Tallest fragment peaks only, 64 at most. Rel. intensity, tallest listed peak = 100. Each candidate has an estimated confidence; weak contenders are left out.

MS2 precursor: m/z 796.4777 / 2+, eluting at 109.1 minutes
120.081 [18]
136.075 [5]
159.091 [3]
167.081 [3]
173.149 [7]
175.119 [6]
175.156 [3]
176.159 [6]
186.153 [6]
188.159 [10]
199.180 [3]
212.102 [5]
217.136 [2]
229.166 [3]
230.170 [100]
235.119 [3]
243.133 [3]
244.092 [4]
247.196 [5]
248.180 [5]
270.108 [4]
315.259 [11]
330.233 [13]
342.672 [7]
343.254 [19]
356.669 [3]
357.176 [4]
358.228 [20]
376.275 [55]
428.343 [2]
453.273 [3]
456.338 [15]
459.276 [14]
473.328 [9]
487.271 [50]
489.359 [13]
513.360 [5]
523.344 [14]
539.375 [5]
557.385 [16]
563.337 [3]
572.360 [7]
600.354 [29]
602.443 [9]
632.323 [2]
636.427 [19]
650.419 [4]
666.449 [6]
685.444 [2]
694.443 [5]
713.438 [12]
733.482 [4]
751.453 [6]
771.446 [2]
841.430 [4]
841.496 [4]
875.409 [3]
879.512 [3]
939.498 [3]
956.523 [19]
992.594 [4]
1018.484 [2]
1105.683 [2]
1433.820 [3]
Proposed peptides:
#1 [TMT6plex]-QELIQDLFK[TMT6plex] - confident
Mods: a TMT 6/10/11-plex tag on the N-terminus and a TMT 6/10/11-plex tag on K9 | Elemental formula: C68[13C]8H124N14[15N]2O20 | Precursor error: +1.4 ppm | Matched intensity: 63% | Cleavages seen: 8 of 8 | Precursor neutral mass: 1590.941 Da
Ions assigned: 120.081 = Imm-F; 230.170 = tag ion; 243.133 = internal EL; 244.092 = internal QD; 330.233 = a1; 357.176 = internal IQD; 358.228 = b1; 376.275 = y1; 459.276 = a2; 487.271 = b2; 523.344 = y2; 572.360 = a3; 600.354 = b3; 636.427 = y3; 685.444 = a4; 713.438 = b4; 751.453 = y4; 841.496 = b5; 879.512 = y5; 939.498 = b6-NH3; 956.523 = b6; 992.594 = y6; 1105.683 = y7

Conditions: The sample was digested using trypsin. Mass spectrometer: Q Exactive. Fragmentation method: HCD.